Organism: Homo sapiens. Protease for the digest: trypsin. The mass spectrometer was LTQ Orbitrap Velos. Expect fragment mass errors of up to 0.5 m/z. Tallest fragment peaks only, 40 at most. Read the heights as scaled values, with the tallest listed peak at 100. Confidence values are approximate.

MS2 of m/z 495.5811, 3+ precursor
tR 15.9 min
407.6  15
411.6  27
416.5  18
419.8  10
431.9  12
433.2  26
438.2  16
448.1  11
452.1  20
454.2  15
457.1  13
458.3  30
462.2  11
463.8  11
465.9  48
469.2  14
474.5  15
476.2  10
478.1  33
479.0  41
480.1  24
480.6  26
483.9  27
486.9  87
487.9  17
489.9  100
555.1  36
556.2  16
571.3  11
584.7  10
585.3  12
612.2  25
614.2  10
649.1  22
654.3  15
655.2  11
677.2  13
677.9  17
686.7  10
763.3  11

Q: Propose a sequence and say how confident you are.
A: HKVYACEVTHQGL
Estimated confidence: very high, 99%
Alternatives: none in contention

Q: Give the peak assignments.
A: 416.5 (b7++); 454.2 (y4); 465.9 (b8++); 479.0 (y9++); 489.9 (parent-H2O+++); 555.1 (y5); 556.2 (y5 isotope); 584.7 (b10++); 654.3 (y6)

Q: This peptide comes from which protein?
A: Immunoglobulin kappa constant (IGKC, P01834), residues 82 to 94 (not unique: other genes encoding it, 1).

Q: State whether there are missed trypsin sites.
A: Total missed: 1 (after K2).